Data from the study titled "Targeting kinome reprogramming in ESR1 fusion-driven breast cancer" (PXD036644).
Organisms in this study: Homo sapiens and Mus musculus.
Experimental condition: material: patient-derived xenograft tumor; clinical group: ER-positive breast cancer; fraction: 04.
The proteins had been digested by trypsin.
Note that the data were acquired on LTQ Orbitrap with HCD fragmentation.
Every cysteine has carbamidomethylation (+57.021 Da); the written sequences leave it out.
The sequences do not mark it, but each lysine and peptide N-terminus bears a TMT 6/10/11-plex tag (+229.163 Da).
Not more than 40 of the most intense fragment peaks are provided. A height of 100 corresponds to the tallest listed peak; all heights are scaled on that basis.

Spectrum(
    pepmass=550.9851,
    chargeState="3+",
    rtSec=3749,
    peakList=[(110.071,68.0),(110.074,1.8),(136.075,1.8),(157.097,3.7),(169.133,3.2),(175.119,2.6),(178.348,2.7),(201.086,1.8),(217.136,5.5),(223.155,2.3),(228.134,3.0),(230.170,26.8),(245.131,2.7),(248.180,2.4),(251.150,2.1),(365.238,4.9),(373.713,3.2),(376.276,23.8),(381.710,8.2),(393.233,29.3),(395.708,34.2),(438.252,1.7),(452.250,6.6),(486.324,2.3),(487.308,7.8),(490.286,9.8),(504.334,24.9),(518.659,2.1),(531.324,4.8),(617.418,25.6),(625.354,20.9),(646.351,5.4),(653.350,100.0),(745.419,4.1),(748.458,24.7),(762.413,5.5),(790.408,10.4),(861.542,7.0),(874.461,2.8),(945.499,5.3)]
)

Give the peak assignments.
110.071 imm H | 136.075 imm Y | 217.136 internal LM-CO | 223.155 internal HL-CO | 230.170 intact tag | 245.131 internal LM | 251.150 internal HL | 365.238 a1 | 376.276 y1 | 393.233 b1 | 395.708 b4²⁺ | 452.250 b5²⁺ | 486.324 y2-H2O | 487.308 y2-NH3 | 490.286 b2 | 504.334 y2 | 617.418 y3 | 625.354 a3 | 653.350 b3 | 748.458 y4 | 762.413 a4 | 790.408 b4 | 861.542 y5

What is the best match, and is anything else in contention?
YPYHLMLQK (0.99)

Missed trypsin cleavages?
No missed sites.

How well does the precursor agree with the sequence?
That is an error of -2.1 ppm, since the calculated m/z is 550.9862.

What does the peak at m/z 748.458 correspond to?
m/z: 748.458 | Ion: y4 | Description: the last 4 residues (MLQK), charge 1+